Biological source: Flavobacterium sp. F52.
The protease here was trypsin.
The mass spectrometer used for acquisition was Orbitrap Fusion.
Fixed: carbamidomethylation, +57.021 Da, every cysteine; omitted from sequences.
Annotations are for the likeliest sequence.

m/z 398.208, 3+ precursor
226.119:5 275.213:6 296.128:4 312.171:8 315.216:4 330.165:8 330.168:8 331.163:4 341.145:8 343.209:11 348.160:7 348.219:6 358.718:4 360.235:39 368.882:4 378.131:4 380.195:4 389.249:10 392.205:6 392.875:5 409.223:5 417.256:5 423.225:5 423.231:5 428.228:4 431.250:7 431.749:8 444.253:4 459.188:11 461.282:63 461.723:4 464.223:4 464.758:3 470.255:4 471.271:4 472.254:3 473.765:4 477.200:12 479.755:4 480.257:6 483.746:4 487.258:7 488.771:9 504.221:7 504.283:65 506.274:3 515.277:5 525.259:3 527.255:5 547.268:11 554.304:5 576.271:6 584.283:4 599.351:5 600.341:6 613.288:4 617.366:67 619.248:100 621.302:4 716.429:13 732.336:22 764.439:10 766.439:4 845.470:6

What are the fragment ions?
- 275.213: y(2) +KK
- 389.249: y(3) +N
- 504.283: y(4) +D
- 617.366: y(5) +L
- 716.429: y(6) +V
- 358.718: y(6)++
- 845.470: y(7) +E
- 473.765: y(8)++ +T
- 348.160: b(3) +VM(ox)T
- 477.200: b(4) +E
- 576.271: b(5) +V
- 487.258: y(4)-NH3
- 599.351: y(5)-H2O
- 600.341: y(5)-NH3
- 464.758: y(8)-H2O++
- 459.188: b(4)-H2O
- 392.205: p-H2O+++
- 330.165: internal TEV
- 378.131: internal M(ox)TE

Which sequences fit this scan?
{"VM(ox)TEVLDNKK": "90%"}

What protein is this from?
Type I phosphodiesterase/nucleotide pyrophosphatase (NU08_0001, A0A444W444, Flavobacterium anhuiense), residues 542 to 551 (shared; other genes: 2).

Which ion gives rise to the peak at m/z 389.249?
mz=389.249; ion=y(3); description=the last 3 residues (NKK), charge 1+

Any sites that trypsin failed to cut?
Uncut after K9; total 1.

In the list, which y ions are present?
y2, y3, y4, y5, y6, y7 and y8.